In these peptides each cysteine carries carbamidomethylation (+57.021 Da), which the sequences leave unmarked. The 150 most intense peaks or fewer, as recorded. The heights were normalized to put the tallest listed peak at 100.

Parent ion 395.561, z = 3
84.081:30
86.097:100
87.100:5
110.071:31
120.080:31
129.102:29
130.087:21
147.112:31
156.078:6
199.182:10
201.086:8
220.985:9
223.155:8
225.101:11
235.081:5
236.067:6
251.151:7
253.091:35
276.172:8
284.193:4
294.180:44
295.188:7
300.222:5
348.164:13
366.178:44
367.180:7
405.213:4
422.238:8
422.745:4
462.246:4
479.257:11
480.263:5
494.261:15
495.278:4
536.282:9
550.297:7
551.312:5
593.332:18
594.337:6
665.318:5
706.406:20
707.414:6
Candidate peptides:
* IIDHLVAEFK (prob. 0.99)
Modifications: none; Molecular formula: C56H89N13O15; Calculated monoisotopic mass: 1183.6601 Da; Explained intensity: 85%; Bonds covered: 6 of 9; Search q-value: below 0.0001; Protein: Chaperone protein DnaK (dnaK, Q04LY0); Residues: 206-215; Species: Streptococcus pneumoniae; Measured neutral mass: 1183.661 Da
Peak annotations: 147.112 (y1) | 294.180 (y2) | 494.261 (y4) | 593.332 (y5) | 706.406 (y6) | 422.238 (y7++) | 479.257 (b4) | 129.102 (y1-H2O) | 130.087 (y1-NH3) | 276.172 (y2-H2O) | 405.213 (y3-H2O) | 199.182 (a2) | 201.086 (internal AE) | 223.155 (internal HL-CO) | 251.151 (internal HL) | 253.091 (internal DH) | 284.193 (internal LVA) | 366.178 (internal IDH) | 84.081 (imm. K-NH3) | 86.097 (imm. L/I) | 110.071 (imm. H) | 120.080 (imm. F) | 87.100 (imm. L/I M+1) | 367.180 (internal IDH M+1) | 480.263 (b4 M+1) | 594.337 (y5 M+1) | 707.414 (y6 M+1)

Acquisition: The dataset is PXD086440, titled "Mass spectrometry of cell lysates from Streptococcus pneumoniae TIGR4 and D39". Species in the dataset: Streptococcus pneumoniae TIGR4 and Streptococcus pneumoniae D39. Cell lysates of Streptococcus pneumoniae strains TIGR4, a TIGR4 prp deletion mutant and D39 were fractionated by size-exclusion chromatography to identify an unknown protease. Protein bands from SDS-PAGE of the collected fractions were excised and identified by LC-MS/MS. Conditions of this sample: strain: TIGR4; genotype: wild type; material: cell lysate; extract: size-exclusion fractions 4-5, >10 kDa, SDS-PAGE band. The digest was prepared with trypsin. Instrument: Q Exactive HF.